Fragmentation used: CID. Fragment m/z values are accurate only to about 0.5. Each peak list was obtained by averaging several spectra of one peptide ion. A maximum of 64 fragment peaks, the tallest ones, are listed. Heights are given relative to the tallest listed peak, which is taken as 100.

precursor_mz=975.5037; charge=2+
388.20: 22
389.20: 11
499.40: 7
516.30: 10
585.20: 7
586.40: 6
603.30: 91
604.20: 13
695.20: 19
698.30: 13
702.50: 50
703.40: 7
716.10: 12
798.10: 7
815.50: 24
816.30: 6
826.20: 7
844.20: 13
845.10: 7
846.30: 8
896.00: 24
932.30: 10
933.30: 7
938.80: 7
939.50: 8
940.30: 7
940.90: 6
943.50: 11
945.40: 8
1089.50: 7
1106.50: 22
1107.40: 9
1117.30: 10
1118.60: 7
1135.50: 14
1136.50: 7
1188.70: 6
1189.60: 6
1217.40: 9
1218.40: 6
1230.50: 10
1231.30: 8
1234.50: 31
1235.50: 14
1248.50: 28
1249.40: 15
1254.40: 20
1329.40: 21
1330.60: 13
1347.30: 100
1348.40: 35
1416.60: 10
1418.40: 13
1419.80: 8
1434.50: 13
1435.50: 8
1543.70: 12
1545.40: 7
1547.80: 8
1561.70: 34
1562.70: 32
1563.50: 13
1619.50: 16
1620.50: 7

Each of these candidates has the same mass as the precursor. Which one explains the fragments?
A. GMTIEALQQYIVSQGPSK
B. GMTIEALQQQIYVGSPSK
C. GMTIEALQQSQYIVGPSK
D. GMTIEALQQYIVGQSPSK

A = GMTIEALQQYIVSQGPSK. Per candidate, the matched b and y ions number 17 for A, 9 for B, 11 for C and 13 for D.

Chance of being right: 99%
Matched peaks: y12 or b12 (1347.30), y6 or b6 (603.30), y7 (702.50), y11 (1234.50), b11 (1248.50), y8 (815.50), y10 (1106.50), y4 (388.20), b15 (1619.50), b11 isotope (1249.40), b10 (1135.50), y11 isotope (1235.50), b13 (1434.50), b8 (844.20), b7-H2O (698.30), b7 (716.10), y5 (516.30), b10-H2O (1117.30), b13-H2O (1416.60), b11-H2O (1230.50), y10 isotope (1107.40), b13 isotope (1435.50), b11-H2O isotope (1231.30), y14 (1547.80), b10 isotope (1136.50), y7 isotope (703.40), b15 isotope (1620.50), b10-NH3 (1118.60), y10-NH3 (1089.50), b8 isotope (845.10), b8-H2O (826.20)